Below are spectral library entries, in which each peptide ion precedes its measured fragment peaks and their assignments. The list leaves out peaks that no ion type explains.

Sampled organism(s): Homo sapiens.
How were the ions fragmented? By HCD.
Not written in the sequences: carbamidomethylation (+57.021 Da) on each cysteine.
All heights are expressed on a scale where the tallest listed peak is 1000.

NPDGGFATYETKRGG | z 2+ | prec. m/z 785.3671
982.496 1000 y9
728.346 997 y14^2
1243.606 882 y12
911.457 872 y8
776.857 704 prec-17^2
810.409 554 y7
212.103 511 b2
776.362 384 prec-18^2
1129.563 335 y10
424.146 334 b5-17
1186.580 327 y11
1358.629 312 y13
327.130 292 b3
518.306 291 y5
647.348 286 y6
309.120 273 b3-18
310.102 243 b3-17
588.240 242 b6
195.076 238 b2-17
184.108 194 a2
571.216 193 b6-17
719.842 179 b13^2+i
441.172 179 b5
659.278 166 b7
719.338 155 b13^2
560.247 139 a6
367.124 129 b4-17
120.081 122 immonium F
384.151 108 b4
679.814 103 y13^2
642.247 96 b7-17
760.324 93 b8
622.302 93 y12^2
417.255 81 y4
545.233 79 int PDGGFA
474.196 70 int PDGGF
Reliability: 0.99

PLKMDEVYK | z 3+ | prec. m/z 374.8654
129.102 1000 y1-18
136.075 581 immonium Y
784.351 557 y6
310.175 461 y2
147.112 298 y1
130.086 259 y1-17
456.727 212 y7^2
183.149 196 a2
653.312 174 y5
409.243 145 y3
714.346 136 b6
538.286 134 y4
513.268 124 y8^2
293.154 114 b5^2
912.446 112 y7
813.414 111 b7
520.275 105 y4-18
448.214 94 y7-17^2
242.186 85 int LK
475.185 75 int MDEV
211.143 73 b2
470.279 70 b4
245.076 68 int DE
344.144 66 int DEV
292.165 66 y2-18
339.238 61 b3
766.340 45 y6-18
585.308 44 b5
407.211 43 b7^2
247.074 41 int MD
567.292 40 b5-18
229.117 31 int EV
357.676 30 b6^2
217.081 28 int DE-28
201.123 26 int EV-28
373.225 25 int LKM
226.637 25 b4-18^2
Reliability: 0.99

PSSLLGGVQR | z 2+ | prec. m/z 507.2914
201.124 1000 int SL
516.291 982 y5
629.375 962 y6
829.492 702 y8
916.525 635 y9
254.114 285 b3-18
385.212 267 b4
157.098 259 a2
185.093 256 b2
175.120 254 y1
272.125 225 b3
742.461 202 y7
459.270 185 y4
357.215 168 a4
367.199 147 b4-18
499.264 142 y5-17
402.249 137 y3
406.246 87 y8-18^2
498.290 82 b5
470.299 78 a5
183.114 72 int SL-18
315.193 66 y6^2
167.082 64 b2-18
173.129 61 int SL-28
898.517 33 y9-18
286.151 30 y2-17
228.136 29 int VQ
Reliability: 0.99

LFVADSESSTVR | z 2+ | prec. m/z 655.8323
233.165 1000 a2
261.160 800 b2
120.081 592 immonium F
951.437 491 y9
765.374 346 y7
880.401 289 y8
1050.507 273 y10
175.119 209 y1
549.300 174 y5
219.149 105 int FV-28
360.227 92 b3
678.346 92 y6
171.113 74 int VA
143.118 60 int VA-28
247.144 59 int FV
462.267 53 y4
286.139 23 int VAD
158.092 18 y1-17
1032.499 17 y10-18
274.188 16 y2
375.236 16 y3
Reliability: 0.99

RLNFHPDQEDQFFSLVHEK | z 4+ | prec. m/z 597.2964
120.081 1000 immonium F
668.364 674 b5
712.400 376 y6
413.215 229 y3
110.072 174 immonium H
859.468 169 y7
267.109 161 int HE
512.287 134 y4
625.368 129 y5
640.368 125 a5
585.219 124 int PDQED
531.306 122 b4
341.146 98 int PDQ
690.823 86 b11^2
713.273 80 int PDQEDQ
437.253 80 int SLVH
626.789 79 b10^2
880.448 69 b7
503.310 68 a4
258.147 67 y2-18
276.157 67 y2
395.206 66 y3-18
366.179 65 int VHE
129.102 61 y1-18
173.129 61 int SL-28
249.099 56 int HE-18
237.135 55 int VH
373.136 48 int DQE
213.087 46 int PD
384.237 44 b3
244.093 44 int DQ
470.189 42 int PDQE
239.115 39 int HE-28
1252.580 39 b10
355.126 38 int DQE-18
201.124 37 int SL
1006.537 37 y8
651.343 36 b5-17
350.219 20 int LVH
504.756 20 b8^2
207.113 20 y3^2
147.113 17 y1
235.108 17 int FS
Reliability: 0.99

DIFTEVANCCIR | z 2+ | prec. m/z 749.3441
120.081 1000 immonium F
201.123 927 a2
793.342 843 y6
892.410 556 y7
229.118 512 b2
722.304 394 y5
1122.501 385 y9
1021.450 372 y8
175.118 254 y1
459.223 171 b4-18
360.155 170 int FTE-18
249.123 150 int FT
608.263 144 y4
1269.564 135 y10
376.185 130 b3
221.128 114 int FT-28
588.263 103 b5-18
477.233 97 b4
378.165 92 int FTE
448.236 79 y3
231.095 61 int TE
330.165 56 int TEV
288.202 44 y2
213.086 44 int TE-18
431.208 43 y3-17
776.316 40 y6-17
1004.432 36 y8-17
203.101 20 int TE-28
606.273 20 b5
Reliability: 0.99